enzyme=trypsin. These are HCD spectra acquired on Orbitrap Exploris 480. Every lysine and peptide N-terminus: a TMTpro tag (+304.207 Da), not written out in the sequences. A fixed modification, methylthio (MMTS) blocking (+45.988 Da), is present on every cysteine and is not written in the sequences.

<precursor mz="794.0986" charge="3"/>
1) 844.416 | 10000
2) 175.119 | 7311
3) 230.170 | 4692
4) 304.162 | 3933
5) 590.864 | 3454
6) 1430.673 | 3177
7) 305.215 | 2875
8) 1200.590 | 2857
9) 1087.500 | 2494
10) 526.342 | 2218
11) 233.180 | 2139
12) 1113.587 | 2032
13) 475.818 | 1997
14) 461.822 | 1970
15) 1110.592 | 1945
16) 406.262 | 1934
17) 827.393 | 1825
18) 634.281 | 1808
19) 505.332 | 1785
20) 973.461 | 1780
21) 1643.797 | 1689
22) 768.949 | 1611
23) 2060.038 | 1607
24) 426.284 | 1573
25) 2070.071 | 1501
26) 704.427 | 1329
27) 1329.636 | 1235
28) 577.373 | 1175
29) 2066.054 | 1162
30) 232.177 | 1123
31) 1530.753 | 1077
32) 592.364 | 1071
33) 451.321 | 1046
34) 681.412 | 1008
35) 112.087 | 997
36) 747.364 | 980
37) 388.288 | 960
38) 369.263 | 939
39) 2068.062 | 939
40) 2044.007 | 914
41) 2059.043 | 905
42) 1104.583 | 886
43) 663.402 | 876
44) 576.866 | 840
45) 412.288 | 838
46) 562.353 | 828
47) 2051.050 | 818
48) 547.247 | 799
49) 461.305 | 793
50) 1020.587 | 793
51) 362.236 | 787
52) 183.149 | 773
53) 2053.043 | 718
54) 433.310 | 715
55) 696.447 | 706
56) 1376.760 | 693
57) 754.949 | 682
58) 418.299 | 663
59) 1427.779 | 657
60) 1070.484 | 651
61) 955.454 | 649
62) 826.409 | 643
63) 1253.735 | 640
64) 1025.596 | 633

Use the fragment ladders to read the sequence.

The precursor ion (m/z 794.0986, charge 3+) has a neutral mass of 2379.274 Da.

Beginning at water plus a proton (19.018), read the y ions from the C-terminus:
y1 175.119: +156.101 = R
y2 304.162: +129.043 = E
y4 547.247: +243.085 = a gap consistent with D + Q, or E + N, or G + W
y5 634.281: +87.034 = S
y6 747.364: +113.083 = L/I
y7 844.416: +97.052 = P
y8 973.461: +129.045 = E
y9 1087.500: +114.039 = N
y10 1200.590: +113.090 = L/I
y11 1329.636: +129.046 = E
y12 1430.673: +101.037 = T
y14 1643.797: +213.124 = a gap consistent with G + R, or N + V
From the final y ion to the full peptide (MH+): 736.48 = K(+304.21) with the terminal +304.21

Together the steps give K<gap 213.124>TELNEPLS<gap 243.085>ER, with each open stretch written as its mass. L is written for L/I.

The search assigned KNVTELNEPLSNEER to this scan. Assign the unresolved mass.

213.124 = NV (calculated 213.111)
243.085 = NE (calculated 243.086)
The peptide's calculated mass is 2379.289 Da.

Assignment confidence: 99%
Assigned peaks:
  844.42 y7
  175.12 y1
  304.16 y2
  590.86 b5 2+
  1430.67 y12
  305.22 whole tag
  1200.59 y10
  1087.50 y9
  526.34 b4 2+
  475.82 b3 2+
  827.39 y7-NH3
  634.28 y5
  973.46 y8
  1643.80 y14
  768.95 b8 2+
  426.28 b2 2+
  704.43 b7 2+
  1329.64 y11
  112.09 Imm-R-NH3
  747.36 y6
  369.26 b1 2+
  547.25 y4
  1070.48 y9-NH3
  955.45 y8-H2O
  826.41 y7-H2O